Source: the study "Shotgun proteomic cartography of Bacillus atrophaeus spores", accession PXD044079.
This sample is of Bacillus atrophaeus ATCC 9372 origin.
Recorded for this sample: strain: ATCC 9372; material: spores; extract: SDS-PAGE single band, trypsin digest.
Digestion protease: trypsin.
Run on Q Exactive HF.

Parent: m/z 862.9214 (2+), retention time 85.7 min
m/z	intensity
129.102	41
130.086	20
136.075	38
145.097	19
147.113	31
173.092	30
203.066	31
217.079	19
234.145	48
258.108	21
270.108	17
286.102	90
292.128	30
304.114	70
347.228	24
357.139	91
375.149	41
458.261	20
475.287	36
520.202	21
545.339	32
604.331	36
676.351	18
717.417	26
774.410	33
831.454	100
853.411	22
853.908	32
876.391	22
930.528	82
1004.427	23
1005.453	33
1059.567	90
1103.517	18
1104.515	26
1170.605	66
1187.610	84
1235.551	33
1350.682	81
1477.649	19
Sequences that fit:
1) SDTAYQEVNLEQLSK | near certain, 99%
Mods: none
Calculated monoisotopic mass: 1723.8265 Da
Intensity explained: 81%
Cleavages seen: 13 of 14
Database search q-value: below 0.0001
Protein match: Iron-dicitrate ABC transporter (Binding lipoprotein) (BATR1942_01345, A0ABM5LTP1)
Precursor neutral mass: 1723.828 Da
Labelled peaks:
129.102	41	y1-H2O
130.086	20	y1-NH3
136.075	38	Imm-Y
145.097	19	int(TA-CO)
147.113	31	y1
173.092	30	int(TA)
203.066	31	b2
217.079	19	n/a
234.145	48	y2
258.108	21	int(QE)
270.108	17	n/a
286.102	90	b3-H2O
292.128	30	int(YQ)
304.114	70	b3
347.228	24	y3
357.139	91	b4-H2O
375.149	41	b4
458.261	20	y4-NH3
475.287	36	y4
520.202	21	b5-H2O
545.339	32	n/a
604.331	36	y5
676.351	18	n/a
717.417	26	y6
774.410	33	n/a
831.454	100	y7
853.411	22	n/a
853.908	32	prec-H2O(2+)
876.391	22	n/a
930.528	82	y8
1004.427	23	n/a
1005.453	33	n/a
1059.567	90	y9
1103.517	18	n/a
1104.515	26	n/a
1170.605	66	y10-NH3
1187.610	84	y10
1235.551	33	n/a
1350.682	81	y11
1477.649	19	n/a